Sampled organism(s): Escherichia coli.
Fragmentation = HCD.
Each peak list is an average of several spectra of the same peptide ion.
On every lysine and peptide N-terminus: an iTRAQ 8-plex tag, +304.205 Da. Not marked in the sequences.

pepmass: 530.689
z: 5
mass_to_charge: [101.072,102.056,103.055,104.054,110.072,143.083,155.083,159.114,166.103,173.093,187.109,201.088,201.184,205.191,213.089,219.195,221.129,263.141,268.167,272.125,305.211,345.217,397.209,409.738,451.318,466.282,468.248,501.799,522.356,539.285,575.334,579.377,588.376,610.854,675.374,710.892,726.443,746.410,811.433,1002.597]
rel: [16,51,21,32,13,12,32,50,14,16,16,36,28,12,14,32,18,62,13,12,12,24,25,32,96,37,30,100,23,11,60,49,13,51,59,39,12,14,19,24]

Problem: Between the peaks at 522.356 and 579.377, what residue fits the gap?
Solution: That is a gap of 57.021, so it matches glycine (G) (residue mass 57.021).

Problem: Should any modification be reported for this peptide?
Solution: None to report.

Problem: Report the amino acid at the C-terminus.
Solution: The residue is lysine (K).

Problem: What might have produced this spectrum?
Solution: RIDEIAFAEAAEMATFGAK [0.99]

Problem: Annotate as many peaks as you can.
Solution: [(501.80, "b6++"), (451.32, "y1"), (575.33, "b7++"), (675.37, "b9++"), (102.06, "imm(E)"), (610.85, "b8++"), (579.38, "y3"), (710.89, "b10++"), (466.28, "b5++"), (201.09, "int(AE)"), (409.74, "b4++"), (104.05, "imm(M)"), (155.08, "int(AT-H2O)"), (345.22, "b3++"), (1002.60, "b6"), (522.36, "y2"), (173.09, "int(AT)"), (746.41, "b11++"), (272.13, "int(AEA)"), (305.21, "intact tag"), (726.44, "y4"), (143.08, "int(AA)")]

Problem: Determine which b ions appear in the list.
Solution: b3, b4, b5, b6, b7, b8, b9, b10 and b11.